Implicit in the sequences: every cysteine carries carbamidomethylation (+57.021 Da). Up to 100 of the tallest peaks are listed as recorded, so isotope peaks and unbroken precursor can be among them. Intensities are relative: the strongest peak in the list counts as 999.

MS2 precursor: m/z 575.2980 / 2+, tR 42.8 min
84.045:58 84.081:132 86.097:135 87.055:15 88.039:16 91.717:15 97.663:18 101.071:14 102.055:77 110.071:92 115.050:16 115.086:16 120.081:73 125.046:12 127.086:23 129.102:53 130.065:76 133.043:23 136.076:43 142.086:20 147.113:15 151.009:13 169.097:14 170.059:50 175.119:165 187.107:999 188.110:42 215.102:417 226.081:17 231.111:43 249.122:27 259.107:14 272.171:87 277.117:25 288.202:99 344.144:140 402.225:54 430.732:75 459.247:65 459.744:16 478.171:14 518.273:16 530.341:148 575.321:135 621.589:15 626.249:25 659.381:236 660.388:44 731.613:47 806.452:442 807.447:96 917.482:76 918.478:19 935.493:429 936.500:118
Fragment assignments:
m/z 175.119: y1+ +R
m/z 288.202: y2+ +I
m/z 530.341: y3+ +K[GG]
m/z 659.381: y4+ +E
m/z 806.452: y5+ +F
m/z 935.493: y6+ +E
m/z 215.102: b2+ +DV
m/z 344.144: b3+ +E
m/z 917.482: y6-H2O+
m/z 459.247: y6-H2O++
m/z 88.039: a1+
m/z 187.107: a2+
m/z 249.122: internal-EF-CO
m/z 259.107: internal-EF-H2O
m/z 277.117: internal-EF
m/z 84.045: immonium E-H2O
m/z 86.097: immonium L/I
m/z 102.055: immonium E
m/z 120.081: immonium F
m/z 188.110: a2+ iso1
m/z 459.744: y6-H2O++ iso1
m/z 660.388: y4+ iso1
m/z 918.478: y6-H2O+ iso1
m/z 936.500: y6+ iso1
ID: DVEFEK[GG]IR
How sure: 99%
Formula: C50H80N14O17
Monoisotopic mass: 1148.5826 Da
Precursor error: -1.0 ppm
Matched intensity: 75%
Bonds covered: 6 of 7
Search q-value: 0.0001
Organism: Mus musculus
Neutral mass: 1148.581 Da

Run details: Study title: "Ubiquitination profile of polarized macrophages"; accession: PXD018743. Sample species: Mus musculus. Experimental condition: material: macrophages; treatment: lipopolysaccharide; extract: K-ε-GG ubiquitin remnant peptide enrichment. Cleaved with trypsin. Instrument used: Q Exactive. Fragmentation used: HCD.